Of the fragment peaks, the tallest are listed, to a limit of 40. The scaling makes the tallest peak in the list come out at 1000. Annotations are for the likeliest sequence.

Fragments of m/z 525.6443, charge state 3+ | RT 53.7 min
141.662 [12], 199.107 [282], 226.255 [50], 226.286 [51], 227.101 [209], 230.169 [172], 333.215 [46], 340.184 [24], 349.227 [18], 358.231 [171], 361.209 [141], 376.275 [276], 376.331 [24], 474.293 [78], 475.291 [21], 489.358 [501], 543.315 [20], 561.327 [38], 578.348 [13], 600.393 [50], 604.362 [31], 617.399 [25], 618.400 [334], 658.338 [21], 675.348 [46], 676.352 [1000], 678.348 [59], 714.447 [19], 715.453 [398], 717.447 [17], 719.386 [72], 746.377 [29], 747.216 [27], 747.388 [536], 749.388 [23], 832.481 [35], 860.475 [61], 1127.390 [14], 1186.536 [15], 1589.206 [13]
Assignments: {"376.275": "y(1) +K(+229.16)", "489.358": "y(2) +L", "618.400": "y(3) +E", "715.453": "y(4) +P", "358.231": "y(4)++", "361.209": "b(1) +(+229.16)-M", "474.293": "b(2) +I", "561.327": "b(3) +S", "676.352": "b(4) +D", "747.388": "b(5) +A", "860.475": "b(6) +I", "600.393": "y(3)-H2O", "349.227": "y(4)-H2O++", "543.315": "b(3)-H2O", "658.338": "b(4)-H2O", "333.215": "a(1)", "832.481": "a(6)", "199.107": "internal PE-CO", "227.101": "internal PE", "340.184": "internal IPE", "230.169": "tag ion"}
Candidates, best first: {"(+229.16)-MISDAIPELK(+229.16)": "firm"}
Mods: a TMT 6/10/11-plex tag on the N-terminus and a TMT 6/10/11-plex tag on K10
Elemental formula: C65[13C]8H125N13[15N]2O20S
Theoretical neutral mass: 1573.9155 Da
Intensity explained: 89%
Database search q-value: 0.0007
Protein: Malate dehydrogenase, mitochondrial (MDH2, P40926)
Protein positions: 315-324
Neutral mass: 1573.911 Da

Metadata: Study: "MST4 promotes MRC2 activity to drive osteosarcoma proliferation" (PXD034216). organism=Homo sapiens. The sample: strain: SaOS-2; material: osteosarcoma cells; tmt mix: MST4 overexpression and empty vector control, three replicates each. Protease used: trypsin. Acquisition details: instrument Orbitrap Fusion, fragmentation HCD.